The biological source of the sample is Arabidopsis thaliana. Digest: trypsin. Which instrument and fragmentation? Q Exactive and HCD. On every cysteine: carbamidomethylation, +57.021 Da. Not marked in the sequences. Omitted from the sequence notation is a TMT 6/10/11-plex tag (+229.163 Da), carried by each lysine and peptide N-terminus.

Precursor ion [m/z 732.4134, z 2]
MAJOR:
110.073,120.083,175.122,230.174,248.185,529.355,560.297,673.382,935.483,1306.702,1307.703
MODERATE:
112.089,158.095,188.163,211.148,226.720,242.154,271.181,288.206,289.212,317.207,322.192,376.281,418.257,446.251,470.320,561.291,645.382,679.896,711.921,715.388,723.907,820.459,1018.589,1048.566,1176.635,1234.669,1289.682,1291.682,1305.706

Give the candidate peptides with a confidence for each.
SENLFDLQLR
Est. probability: 99%

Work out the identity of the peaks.
112.089 → immonium R-NH3
120.083 → immonium F
158.095 → y1-NH3
175.122 → y1
230.174 → intact tag
242.154 → int. LQ
271.181 → y2-NH3
288.206 → y2
289.212 → a1
317.207 → b1
418.257 → a2
446.251 → b2
529.355 → y4
560.297 → b3
561.291 → b3 isotope
645.382 → a4
673.382 → b4
723.907 → parent-NH3 2+
820.459 → b5
935.483 → b6
1018.589 → y8
1048.566 → b7
1176.635 → b8

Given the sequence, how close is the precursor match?
From the calculated m/z, 732.4064, an error of +9.5 ppm follows.

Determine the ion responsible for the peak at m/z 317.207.
The ion at m/z 317.207 is b1, corresponding to the first residue (S), charge 1+.

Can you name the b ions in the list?
b1, b2, b3, b4, b5, b6, b7 and b8.